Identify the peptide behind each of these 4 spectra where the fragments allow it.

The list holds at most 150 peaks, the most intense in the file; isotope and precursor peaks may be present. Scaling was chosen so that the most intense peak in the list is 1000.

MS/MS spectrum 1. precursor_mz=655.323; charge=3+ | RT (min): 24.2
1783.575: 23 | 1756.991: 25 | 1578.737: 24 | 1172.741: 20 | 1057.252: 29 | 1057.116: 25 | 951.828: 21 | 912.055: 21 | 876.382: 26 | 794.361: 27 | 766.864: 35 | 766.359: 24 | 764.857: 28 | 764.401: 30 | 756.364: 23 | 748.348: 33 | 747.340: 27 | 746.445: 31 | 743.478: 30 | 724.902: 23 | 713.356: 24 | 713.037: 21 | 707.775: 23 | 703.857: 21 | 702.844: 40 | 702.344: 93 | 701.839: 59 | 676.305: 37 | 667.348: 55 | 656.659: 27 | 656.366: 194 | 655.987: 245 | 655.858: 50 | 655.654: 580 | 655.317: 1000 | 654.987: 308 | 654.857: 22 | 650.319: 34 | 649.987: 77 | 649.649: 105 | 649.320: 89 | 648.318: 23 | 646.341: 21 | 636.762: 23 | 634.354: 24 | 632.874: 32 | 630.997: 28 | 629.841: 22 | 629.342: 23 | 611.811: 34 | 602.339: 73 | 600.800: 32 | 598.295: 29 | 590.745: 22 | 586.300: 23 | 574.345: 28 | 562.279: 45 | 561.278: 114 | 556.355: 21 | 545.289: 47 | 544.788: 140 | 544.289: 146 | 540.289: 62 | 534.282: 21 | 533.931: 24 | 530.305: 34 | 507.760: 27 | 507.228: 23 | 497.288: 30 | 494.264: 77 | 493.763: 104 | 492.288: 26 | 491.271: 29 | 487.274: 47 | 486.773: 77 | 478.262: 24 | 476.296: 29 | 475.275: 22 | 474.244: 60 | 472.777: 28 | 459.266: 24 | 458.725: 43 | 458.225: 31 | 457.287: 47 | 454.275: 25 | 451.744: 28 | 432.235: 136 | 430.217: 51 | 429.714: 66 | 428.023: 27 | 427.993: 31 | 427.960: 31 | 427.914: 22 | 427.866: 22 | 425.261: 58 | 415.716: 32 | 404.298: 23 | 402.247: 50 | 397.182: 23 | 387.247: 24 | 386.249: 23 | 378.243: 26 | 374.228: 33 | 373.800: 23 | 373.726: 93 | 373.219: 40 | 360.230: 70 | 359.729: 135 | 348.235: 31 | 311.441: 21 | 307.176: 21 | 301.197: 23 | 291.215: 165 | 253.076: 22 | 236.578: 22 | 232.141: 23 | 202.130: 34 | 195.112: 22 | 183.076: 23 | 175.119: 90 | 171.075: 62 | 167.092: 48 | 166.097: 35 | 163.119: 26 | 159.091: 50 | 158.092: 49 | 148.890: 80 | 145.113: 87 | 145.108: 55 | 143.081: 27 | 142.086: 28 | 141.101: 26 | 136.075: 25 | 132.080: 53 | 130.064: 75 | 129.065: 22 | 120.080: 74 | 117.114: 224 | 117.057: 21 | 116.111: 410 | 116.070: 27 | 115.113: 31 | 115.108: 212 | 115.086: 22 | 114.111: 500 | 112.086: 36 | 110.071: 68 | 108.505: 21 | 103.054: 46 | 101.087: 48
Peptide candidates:
* [iTRAQ4plex]-SQNK[iTRAQ4plex]PEDEADEWAR isolated at M+1 (0.99)
Modified residues: an iTRAQ 4-plex tag on the N-terminus and an iTRAQ 4-plex tag on K4
Monoisotopic mass: 1961.9323 Da
Measured neutral mass: 1962.947 Da (M+1 peak)
Residues the ladder does not order: Q2-N3, P5-E6, W12-A13
Fragment matches: imm(R-NH3) = 112.086, tag reporter = 114.111, tag reporter = 115.108, tag reporter = 115.113, tag reporter = 116.111, tag reporter = 117.114, intact tag = 145.108, y1-NH3 = 158.092, imm(W) = 159.091, y1 = 175.119, b1 = 232.141, b4 2+ = 373.726, b4 2+ isotope = 374.228, y3 = 432.235, b3 = 474.244, b6-NH3 2+ = 478.262, b6 2+ = 486.773, b6 2+ isotope = 487.274, b7 2+ = 544.289, b7 2+ isotope = 544.788, b7 2+ 2nd isotope = 545.289, y4 = 561.278, y4 isotope = 562.279, prec 3+ = 654.987, prec 3+ isotope = 655.317, prec 3+ 2nd isotope = 655.654, prec 3+ 3rd isotope = 655.987, y5 = 676.305, b10 2+ = 701.839, b10 2+ isotope = 702.344, b10 2+ 2nd isotope = 702.844, b4 = 746.445, y6 = 747.340, y6 isotope = 748.348, b11 2+ = 766.359, b11 2+ isotope = 766.864, y7 = 876.382

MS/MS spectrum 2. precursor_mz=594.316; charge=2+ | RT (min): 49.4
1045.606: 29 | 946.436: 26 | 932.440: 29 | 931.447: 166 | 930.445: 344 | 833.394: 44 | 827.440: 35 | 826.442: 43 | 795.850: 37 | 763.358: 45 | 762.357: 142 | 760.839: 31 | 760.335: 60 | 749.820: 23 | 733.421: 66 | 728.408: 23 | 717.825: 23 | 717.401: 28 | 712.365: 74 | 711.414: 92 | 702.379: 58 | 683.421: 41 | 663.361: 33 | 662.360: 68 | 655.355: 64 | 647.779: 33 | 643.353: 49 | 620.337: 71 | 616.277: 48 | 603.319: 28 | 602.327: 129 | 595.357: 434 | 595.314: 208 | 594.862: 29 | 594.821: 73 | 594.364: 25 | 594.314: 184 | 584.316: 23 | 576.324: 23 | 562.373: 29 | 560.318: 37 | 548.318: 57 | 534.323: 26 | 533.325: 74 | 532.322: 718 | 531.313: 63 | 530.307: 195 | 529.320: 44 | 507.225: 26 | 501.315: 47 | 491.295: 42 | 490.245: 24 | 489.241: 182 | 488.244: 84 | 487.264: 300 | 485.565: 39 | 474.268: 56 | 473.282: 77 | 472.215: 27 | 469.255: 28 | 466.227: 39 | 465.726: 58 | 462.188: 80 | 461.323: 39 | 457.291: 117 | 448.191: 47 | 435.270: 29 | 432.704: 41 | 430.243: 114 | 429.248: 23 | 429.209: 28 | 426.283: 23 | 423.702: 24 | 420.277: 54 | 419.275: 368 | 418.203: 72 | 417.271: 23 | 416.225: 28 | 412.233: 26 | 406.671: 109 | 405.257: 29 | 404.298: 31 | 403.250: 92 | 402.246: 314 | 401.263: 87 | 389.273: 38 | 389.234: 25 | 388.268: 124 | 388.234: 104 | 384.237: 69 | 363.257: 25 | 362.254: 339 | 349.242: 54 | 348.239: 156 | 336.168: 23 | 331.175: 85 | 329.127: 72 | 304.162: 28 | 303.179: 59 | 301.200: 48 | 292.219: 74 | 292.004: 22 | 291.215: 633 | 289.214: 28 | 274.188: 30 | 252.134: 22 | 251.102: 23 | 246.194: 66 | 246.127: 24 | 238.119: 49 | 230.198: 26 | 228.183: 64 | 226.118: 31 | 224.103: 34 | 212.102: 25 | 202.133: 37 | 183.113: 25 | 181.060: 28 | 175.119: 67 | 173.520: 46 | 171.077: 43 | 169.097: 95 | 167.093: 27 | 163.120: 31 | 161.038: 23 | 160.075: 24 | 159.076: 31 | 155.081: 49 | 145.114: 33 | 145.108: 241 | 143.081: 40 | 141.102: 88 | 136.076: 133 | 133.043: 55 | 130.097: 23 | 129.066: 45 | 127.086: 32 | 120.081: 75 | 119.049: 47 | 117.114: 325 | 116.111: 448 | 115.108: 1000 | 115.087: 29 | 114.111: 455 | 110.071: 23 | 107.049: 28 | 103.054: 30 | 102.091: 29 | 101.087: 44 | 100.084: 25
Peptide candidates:
* [iTRAQ4plex]-IPAC[Carbamidomethyl]IAGE[Carbamidomethyl]R (0.35)
* other (0.65)
Measured neutral mass: 1186.617 Da
Fragment matches: tag reporter = 114.111, tag reporter = 115.108, tag reporter = 116.111, tag reporter = 117.114, imm(C(cam)) = 133.043, intact tag = 145.108, y1 = 175.119, a1 = 230.198, y3 = 418.203, b3 = 426.283, y8 2+ = 465.726, y8 2+ isotope = 466.227, y4-NH3 = 472.215, y4 = 489.241, y4 isotope = 490.245, y5-H2O = 584.316, y5 = 602.327, y6 = 762.357, y6 isotope = 763.358, y7 = 833.394, y8 = 930.445, y8 isotope = 931.447

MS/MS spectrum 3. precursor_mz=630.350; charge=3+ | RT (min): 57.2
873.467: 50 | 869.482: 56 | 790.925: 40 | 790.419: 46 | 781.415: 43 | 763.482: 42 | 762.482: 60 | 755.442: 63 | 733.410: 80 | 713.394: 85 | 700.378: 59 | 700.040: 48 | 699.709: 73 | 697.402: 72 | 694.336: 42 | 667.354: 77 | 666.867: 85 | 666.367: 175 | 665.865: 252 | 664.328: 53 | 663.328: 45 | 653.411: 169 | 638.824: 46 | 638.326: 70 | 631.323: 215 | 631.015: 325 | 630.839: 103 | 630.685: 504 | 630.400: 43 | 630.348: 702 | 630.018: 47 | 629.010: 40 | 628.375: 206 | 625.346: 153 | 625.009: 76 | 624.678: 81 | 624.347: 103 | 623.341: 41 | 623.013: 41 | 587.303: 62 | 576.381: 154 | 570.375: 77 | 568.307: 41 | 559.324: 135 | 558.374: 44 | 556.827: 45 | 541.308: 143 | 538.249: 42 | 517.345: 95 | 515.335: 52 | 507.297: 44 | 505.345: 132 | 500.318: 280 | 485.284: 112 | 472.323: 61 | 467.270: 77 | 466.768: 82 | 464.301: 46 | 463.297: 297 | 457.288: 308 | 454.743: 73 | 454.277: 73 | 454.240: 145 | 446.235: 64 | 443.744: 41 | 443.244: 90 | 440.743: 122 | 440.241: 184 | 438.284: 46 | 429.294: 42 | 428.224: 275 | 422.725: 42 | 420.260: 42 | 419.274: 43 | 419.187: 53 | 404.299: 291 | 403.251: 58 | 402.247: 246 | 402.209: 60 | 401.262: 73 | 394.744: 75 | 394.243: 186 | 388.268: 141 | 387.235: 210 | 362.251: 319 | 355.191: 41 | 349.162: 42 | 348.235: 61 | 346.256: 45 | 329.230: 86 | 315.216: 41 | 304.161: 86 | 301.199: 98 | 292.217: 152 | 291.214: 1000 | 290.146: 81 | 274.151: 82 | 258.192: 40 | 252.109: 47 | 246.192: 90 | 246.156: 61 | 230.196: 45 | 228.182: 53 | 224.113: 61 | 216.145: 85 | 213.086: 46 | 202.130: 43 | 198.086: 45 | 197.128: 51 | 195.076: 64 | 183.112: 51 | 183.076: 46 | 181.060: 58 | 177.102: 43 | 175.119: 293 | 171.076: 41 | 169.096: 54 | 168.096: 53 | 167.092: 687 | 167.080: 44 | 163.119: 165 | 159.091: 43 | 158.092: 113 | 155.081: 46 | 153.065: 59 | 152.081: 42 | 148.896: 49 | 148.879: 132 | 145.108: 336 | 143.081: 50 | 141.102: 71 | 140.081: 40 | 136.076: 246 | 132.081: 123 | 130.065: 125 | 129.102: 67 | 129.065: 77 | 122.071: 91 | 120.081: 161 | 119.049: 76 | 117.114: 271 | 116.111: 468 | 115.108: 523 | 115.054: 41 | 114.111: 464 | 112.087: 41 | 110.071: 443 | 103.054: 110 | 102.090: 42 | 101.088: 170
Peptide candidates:
* [iTRAQ4plex]-EATIPGH[Carbamidomethyl]LNSYTIK[iTRAQ4plex] (0.75)
* other (0.25)
Measured neutral mass: 1888.028 Da
Fragment matches: imm(H) = 110.071, tag reporter = 114.111, tag reporter = 115.108, tag reporter = 116.111, tag reporter = 117.114, imm(Y) = 136.076, intact tag = 145.108, a1 = 246.156, b1 = 274.151, y1 = 291.214, y1 isotope = 292.217, PGH[Carbamidomethyl] internal = 349.162, y2 = 404.299, b3-H2O = 428.224, b3 = 446.235, b7 2+ = 454.240, b7 2+ isotope = 454.743, y3 = 505.345, b4-H2O = 541.308, b4 = 559.324, prec-H2O 3+ = 624.347, prec-H2O 3+ isotope = 624.678, prec-H2O 3+ 2nd isotope = 625.009, prec-H2O 3+ 3rd isotope = 625.346, prec 3+ = 630.348, prec 3+ isotope = 630.685, prec 3+ 2nd isotope = 631.015, y10 2+ = 665.865, y10 2+ isotope = 666.367, y10 2+ 2nd isotope = 666.867, b6 = 713.394, y5 = 755.442, y6 = 869.482

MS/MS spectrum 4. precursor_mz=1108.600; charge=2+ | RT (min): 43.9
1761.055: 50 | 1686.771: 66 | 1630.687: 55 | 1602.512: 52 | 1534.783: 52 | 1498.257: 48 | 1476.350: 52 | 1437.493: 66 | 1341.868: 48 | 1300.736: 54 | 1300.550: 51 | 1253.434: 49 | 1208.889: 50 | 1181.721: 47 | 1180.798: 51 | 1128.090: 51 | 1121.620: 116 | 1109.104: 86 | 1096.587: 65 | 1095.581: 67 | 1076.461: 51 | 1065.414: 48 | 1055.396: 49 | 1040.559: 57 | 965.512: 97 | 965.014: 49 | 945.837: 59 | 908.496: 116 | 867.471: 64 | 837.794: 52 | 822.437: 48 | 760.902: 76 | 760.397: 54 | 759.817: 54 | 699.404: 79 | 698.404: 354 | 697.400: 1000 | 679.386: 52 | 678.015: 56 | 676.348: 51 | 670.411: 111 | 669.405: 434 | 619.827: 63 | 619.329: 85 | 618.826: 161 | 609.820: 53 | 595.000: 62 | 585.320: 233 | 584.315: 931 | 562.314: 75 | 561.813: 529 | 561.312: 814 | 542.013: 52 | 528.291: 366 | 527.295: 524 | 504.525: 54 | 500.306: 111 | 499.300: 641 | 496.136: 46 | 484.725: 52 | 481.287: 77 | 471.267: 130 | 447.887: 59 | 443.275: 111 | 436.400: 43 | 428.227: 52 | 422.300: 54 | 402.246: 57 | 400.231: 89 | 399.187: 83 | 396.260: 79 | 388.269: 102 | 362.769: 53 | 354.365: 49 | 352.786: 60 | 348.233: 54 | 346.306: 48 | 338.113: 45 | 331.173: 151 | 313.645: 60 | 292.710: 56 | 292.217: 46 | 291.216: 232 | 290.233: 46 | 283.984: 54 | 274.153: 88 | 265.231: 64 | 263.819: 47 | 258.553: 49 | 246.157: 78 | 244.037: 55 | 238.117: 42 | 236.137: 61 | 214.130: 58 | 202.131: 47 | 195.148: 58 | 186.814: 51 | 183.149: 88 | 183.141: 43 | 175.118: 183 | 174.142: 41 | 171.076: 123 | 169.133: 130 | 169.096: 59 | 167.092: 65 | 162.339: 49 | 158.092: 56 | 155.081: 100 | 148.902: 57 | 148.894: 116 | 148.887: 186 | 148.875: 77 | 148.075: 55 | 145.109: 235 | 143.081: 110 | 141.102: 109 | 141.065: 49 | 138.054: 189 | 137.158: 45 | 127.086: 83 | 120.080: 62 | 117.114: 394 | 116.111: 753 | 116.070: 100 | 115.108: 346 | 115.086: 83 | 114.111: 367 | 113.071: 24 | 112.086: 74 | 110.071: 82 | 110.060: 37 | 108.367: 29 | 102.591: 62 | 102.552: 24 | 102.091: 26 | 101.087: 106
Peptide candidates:
* [iTRAQ4plex]-EGPVGLP[Oxidation]GIDGRP[Oxidation]GPIGPAGAR (0.70)
* other (0.30)
Measured neutral mass: 2215.185 Da
Fragment matches: imm(R-NH3) = 112.086, tag reporter = 114.111, tag reporter = 115.108, tag reporter = 116.111, tag reporter = 117.114, GP-CO internal = 127.086, PA-CO internal = 141.102, P[Oxidation]G-CO internal = 143.081, intact tag = 145.109, GP internal = 155.081, y1-NH3 = 158.092, PA internal = 169.096, P[Oxidation]G internal = 171.076, y1 = 175.118, GR internal = 214.130, y2 = 246.157, b1 = 274.153, b2 = 331.173, P[Oxidation]GID internal = 399.187, a3 = 400.231, b3 = 428.227, y5 = 471.267, a4 = 499.300, a4 isotope = 500.306, b4 = 527.295, y6 = 528.291, y12 2+ = 561.312, y12 2+ isotope = 561.813, y12 2+ 2nd isotope = 562.314, b5 = 584.315, b5 isotope = 585.320, y13-H2O 2+ = 609.820, y13 2+ = 618.826, y13 2+ isotope = 619.329, y13 2+ 2nd isotope = 619.827, a6 = 669.405, a6 isotope = 670.411, b6-H2O = 679.386, b6 = 697.400, b6 isotope = 698.404, b6 2nd isotope = 699.404, y16 2+ = 760.397, y16 2+ isotope = 760.902, b8 = 867.471, y10 = 908.496, b10 = 1095.581, b10 isotope = 1096.587, y12 = 1121.620

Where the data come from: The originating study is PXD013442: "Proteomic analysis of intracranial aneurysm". Sample species: Homo sapiens. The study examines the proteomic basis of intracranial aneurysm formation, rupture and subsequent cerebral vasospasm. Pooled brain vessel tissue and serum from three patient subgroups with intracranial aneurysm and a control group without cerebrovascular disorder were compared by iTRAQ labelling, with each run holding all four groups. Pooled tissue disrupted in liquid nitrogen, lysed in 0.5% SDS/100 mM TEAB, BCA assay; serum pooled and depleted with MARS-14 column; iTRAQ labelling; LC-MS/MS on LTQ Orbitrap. Conditions of this sample: material: brain vessel tissue; groups in itraq mix: control and three intracranial aneurysm subgroups (pooled). Digestion of the proteins employed trypsin. Instrument = LTQ Orbitrap; fragmentation = HCD.